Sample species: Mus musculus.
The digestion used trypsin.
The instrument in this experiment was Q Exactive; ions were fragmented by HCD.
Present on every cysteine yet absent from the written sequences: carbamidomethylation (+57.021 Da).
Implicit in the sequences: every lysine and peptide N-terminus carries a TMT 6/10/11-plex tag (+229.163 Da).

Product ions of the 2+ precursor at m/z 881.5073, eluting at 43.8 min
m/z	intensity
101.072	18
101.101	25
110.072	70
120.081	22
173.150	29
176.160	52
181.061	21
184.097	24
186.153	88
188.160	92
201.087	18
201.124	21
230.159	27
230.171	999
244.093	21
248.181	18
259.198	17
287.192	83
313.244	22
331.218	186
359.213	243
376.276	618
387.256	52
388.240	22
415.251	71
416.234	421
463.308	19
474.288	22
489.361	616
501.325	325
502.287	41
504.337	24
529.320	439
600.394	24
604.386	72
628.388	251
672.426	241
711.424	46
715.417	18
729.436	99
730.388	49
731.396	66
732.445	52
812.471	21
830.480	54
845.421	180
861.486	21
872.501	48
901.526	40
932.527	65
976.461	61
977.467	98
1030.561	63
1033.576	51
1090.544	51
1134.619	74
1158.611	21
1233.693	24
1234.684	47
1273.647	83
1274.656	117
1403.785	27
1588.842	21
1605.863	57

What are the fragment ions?
376.276 y1 +K
489.361 y2 +I
604.386 y3 +D
732.445 y4 +Q
861.486 y5 +E
932.527 y6 +A
1033.576 y7 +T
1134.619 y8 +T
1233.693 y9 +V
1403.785 y11 +GI
359.213 b1 +E
416.234 b2 +G
529.320 b3 +I
628.388 b4 +V
729.436 b5 +T
830.480 b6 +T
901.526 b7 +A
1030.561 b8 +E
1158.611 b9 +Q
1273.647 b10 +D
715.417 y4-NH3
711.424 b5-H2O
812.471 b6-H2O
331.218 a1
388.240 a2
501.325 a3
600.394 a4
872.501 parent-H2O++
201.087 int. AE
201.124 int. VT
244.093 int. QD
101.072 immonium Q
230.171 intact tag
1274.656 b10 M+1

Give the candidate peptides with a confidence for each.
* EGIVTTAEQDIK (confidence 99%)